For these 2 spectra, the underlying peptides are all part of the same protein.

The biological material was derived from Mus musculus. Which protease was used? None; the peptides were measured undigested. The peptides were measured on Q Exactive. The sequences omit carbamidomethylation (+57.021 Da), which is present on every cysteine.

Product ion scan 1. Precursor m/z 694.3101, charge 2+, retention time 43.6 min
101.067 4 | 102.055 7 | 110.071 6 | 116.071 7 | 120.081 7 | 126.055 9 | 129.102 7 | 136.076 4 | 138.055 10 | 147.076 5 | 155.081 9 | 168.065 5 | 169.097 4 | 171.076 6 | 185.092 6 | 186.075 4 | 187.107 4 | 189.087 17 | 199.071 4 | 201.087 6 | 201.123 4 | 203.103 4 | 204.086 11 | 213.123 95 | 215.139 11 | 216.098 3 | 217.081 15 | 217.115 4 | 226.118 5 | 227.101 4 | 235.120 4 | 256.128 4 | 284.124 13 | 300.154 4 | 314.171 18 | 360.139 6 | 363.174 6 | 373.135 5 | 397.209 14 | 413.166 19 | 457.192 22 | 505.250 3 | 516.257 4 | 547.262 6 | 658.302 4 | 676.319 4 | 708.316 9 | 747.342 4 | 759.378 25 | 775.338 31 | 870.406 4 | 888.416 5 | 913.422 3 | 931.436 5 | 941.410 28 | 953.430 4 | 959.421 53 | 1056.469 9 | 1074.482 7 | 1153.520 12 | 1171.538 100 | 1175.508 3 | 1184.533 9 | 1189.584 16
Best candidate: SEPGEEPQHPSPP (high, 99%)
Fragment matches: 116.071 -> y1; 213.123 -> y2; 300.154 -> y3; 397.209 -> y4; 759.378 -> y7; 888.416 -> y8; 1074.482 -> y10; 1171.538 -> y11; 217.081 -> b2; 1175.508 -> b11; 516.257 -> y5-H2O; 870.406 -> y8-H2O; 1056.469 -> y10-H2O; 1153.520 -> y11-H2O; 199.071 -> b2-H2O; 189.087 -> a2; 155.081 -> internal PG; 185.092 -> internal PS; 226.118 -> internal PQ; 227.101 -> internal EP; 235.120 -> internal HP; 284.124 -> internal EPG; 363.174 -> internal PQH; 413.166 -> internal EPGE; 547.262 -> internal PQHPS; 102.055 -> Imm-E; 110.071 -> Imm-H

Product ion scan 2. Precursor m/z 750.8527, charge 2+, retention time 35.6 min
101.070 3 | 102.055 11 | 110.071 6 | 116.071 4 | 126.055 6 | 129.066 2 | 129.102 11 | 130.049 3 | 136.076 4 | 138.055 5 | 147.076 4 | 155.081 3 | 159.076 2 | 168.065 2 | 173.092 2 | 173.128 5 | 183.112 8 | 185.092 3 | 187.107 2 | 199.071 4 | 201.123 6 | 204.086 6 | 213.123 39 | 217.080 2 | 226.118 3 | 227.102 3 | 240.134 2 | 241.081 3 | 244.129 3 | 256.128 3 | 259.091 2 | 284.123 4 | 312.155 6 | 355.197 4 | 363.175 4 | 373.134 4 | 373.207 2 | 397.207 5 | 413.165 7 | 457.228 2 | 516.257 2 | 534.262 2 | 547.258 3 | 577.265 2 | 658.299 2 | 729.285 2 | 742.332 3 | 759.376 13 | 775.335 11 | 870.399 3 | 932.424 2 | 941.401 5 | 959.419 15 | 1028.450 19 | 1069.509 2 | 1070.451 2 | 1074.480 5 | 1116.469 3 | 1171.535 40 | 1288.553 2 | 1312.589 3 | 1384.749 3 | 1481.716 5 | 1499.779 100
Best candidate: LSEPGEEPQHPSPP (high, 99%)
Fragment matches: 116.071 -> y1; 213.123 -> y2; 397.207 -> y4; 534.262 -> y5; 759.376 -> y7; 1074.480 -> y10; 1171.535 -> y11; 201.123 -> b2; 516.257 -> y5-H2O; 577.265 -> y11-H2O++; 183.112 -> b2-H2O; 312.155 -> b3-H2O; 173.128 -> a2; 284.123 -> internal EPG; 363.175 -> internal PQH; 413.165 -> internal EPGE; 547.258 -> internal PQHPS; 101.070 -> Imm-Q; 102.055 -> Imm-E; 110.071 -> Imm-H

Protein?
Protein phosphatase 1 regulatory subunit 1B (Ppp1r1b, Q60829).

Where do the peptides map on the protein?
LSEPGEEPQHPSPP (181-194), SEPGEEPQHPSPP (182-194).

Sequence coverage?
14 of 194 residues, which is 7%.